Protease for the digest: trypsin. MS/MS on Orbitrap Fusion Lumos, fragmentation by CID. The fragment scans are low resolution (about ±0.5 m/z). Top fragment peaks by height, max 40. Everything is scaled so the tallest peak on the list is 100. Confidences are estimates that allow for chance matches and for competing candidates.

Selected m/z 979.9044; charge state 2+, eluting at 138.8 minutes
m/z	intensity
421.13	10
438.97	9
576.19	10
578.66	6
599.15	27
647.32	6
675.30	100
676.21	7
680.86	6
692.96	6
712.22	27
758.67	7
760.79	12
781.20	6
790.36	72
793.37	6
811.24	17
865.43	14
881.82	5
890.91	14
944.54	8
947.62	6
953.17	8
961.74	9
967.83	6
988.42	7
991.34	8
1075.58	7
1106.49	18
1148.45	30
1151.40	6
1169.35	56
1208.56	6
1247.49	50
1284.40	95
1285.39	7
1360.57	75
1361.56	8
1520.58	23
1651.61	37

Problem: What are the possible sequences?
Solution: (+229.16)-DC(+57.02)AVDPTC(+57.02)VLC(+57.02)MEC(+57.02) - 99%

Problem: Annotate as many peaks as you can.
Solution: 421.13 (y3-H2O); 438.97 (y3); 576.19 (b3); 599.15 (y4); 647.32 (a4); 675.30 (b4); 676.21 (b4 isotope); 712.22 (y5); 790.36 (b5); 793.37 (y6-H2O); 811.24 (y6); 953.17 (y7-H2O); 988.42 (b7); 1148.45 (b8); 1151.40 (y9-H2O); 1169.35 (y9); 1247.49 (b9); 1284.40 (y10); 1285.39 (y10 isotope); 1360.57 (b10); 1361.56 (b10 isotope); 1520.58 (b11); 1651.61 (b12)